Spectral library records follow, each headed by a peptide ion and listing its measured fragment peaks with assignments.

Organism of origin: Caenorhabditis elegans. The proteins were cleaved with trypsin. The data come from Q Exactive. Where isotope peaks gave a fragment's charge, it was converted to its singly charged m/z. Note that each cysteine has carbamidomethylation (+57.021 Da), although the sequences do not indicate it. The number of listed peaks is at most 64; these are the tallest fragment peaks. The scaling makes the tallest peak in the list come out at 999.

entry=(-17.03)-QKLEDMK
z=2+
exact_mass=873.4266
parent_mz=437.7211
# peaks
143.082 ... 110
143.118 ... 60
145.097 ... 26
147.113 ... 826 y(1)
157.133 ... 158
161.092 ... 85
169.134 ... 29
173.092 ... 88
175.118 ... 144
181.097 ... 126
185.128 ... 81
185.164 ... 112
187.144 ... 69
189.087 ... 30
197.128 ... 71
199.108 ... 84
209.091 ... 29
215.138 ... 103 int(LE-CO)
218.150 ... 80
221.104 ... 57
222.124 ... 139 b(2)-H2O
223.107 ... 29 b(2)-NH3
227.065 ... 30 int(ED-H2O)
240.134 ... 365 b(2)
243.134 ... 87 int(LE)
245.078 ... 24 int(ED)
248.160 ... 39
249.160 ... 571
261.153 ... 87
277.155 ... 69
278.153 ... 999 y(2)
288.118 ... 74
288.203 ... 120
310.175 ... 430
325.221 ... 54 a(3)
333.186 ... 45
335.208 ... 261 b(3)-H2O
351.164 ... 53
353.218 ... 216 b(3)
355.163 ... 25
358.161 ... 184 int(LED)
390.237 ... 118
393.180 ... 149 y(3)
403.194 ... 60
413.198 ... 23
425.202 ... 93
458.298 ... 23
462.237 ... 37
466.192 ... 34
482.258 ... 83 b(4)
504.210 ... 76 y(4)-H2O
522.222 ... 173 y(4)
560.312 ... 70
566.291 ... 27
575.331 ... 78
579.274 ... 87 b(5)-H2O
597.288 ... 586 b(5)
633.292 ... 58
635.307 ... 389 y(5)
688.412 ... 24
689.350 ... 157
690.366 ... 41
805.384 ... 57
874.430 ... 373 p
END
Confidence: 99%

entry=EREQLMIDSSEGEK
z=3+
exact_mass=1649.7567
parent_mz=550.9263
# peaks
147.112 ... 180 y(1)
152.057 ... 67
157.133 ... 74
171.113 ... 365
175.118 ... 568
228.133 ... 55
239.093 ... 71
242.150 ... 209
249.123 ... 694
263.760 ... 59
277.118 ... 371
288.203 ... 156
304.161 ... 61
333.177 ... 159 y(3)
338.182 ... 72
402.247 ... 182
522.283 ... 72
530.303 ... 406
543.253 ... 339 b(4)
561.291 ... 83
628.344 ... 116 a(5)
636.280 ... 208 y(6)
656.337 ... 807 b(5)
659.344 ... 340
676.329 ... 270
747.369 ... 246
751.309 ... 892 y(7)
787.374 ... 564 b(6)
864.394 ... 182 y(8)
865.414 ... 116
867.093 ... 87
991.093 ... 72
1091.035 ... 66
1099.621 ... 999
END
Confidence: 99%